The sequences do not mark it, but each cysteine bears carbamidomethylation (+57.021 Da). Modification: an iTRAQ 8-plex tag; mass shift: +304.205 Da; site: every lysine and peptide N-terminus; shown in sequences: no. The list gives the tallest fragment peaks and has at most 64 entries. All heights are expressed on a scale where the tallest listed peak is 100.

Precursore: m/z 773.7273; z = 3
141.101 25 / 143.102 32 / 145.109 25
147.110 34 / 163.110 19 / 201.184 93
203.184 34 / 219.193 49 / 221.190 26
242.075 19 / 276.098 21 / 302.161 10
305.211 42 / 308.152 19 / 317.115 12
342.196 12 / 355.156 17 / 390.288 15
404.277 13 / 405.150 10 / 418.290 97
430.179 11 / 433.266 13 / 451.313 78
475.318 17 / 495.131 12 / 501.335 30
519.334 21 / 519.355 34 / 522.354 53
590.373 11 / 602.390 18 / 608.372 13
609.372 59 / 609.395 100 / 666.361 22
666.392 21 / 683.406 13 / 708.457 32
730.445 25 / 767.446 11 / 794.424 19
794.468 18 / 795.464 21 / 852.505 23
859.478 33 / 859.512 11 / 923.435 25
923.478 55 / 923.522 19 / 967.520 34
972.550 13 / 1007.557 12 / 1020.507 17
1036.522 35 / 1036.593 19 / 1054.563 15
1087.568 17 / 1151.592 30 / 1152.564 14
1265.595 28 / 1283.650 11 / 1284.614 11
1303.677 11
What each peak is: 451.31 -> y1 +K | 522.35 -> y2 +A | 609.40 -> y3 +S | 708.46 -> y4 +V | 852.51 -> y6 +GS | 967.52 -> y7 +N[Deamidated] | 1054.56 -> y8 +S | 1283.65 -> y10 +DN | 418.29 -> b1 +L | 666.39 -> b3 +TM[Oxidation] | 794.42 -> b4 +Q | 923.48 -> b5 +E | 1151.59 -> b7 +ID | 501.34 -> b2-H2O | 859.48 -> b5-CH4SO | 305.21 -> cleaved tag
Sequences that fit:
1. LTM[Oxidation]QEIDNSN[Deamidated]GSVSAK: confident
Chemical formula: C82[13C]14H163N25[15N]2O36S
Monoisotopic mass: 2318.1885 Da
Backbone bonds with an ion: 13 of 15
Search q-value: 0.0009
Measured neutral mass: 2318.160 Da
Order not shown by the fragments: T2-M3, G11-S12

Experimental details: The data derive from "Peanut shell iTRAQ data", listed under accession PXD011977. Organism: Arachis hypogaea. The enzyme used for digestion was trypsin. The experiment used TripleTOF 5600 as its mass spectrometer.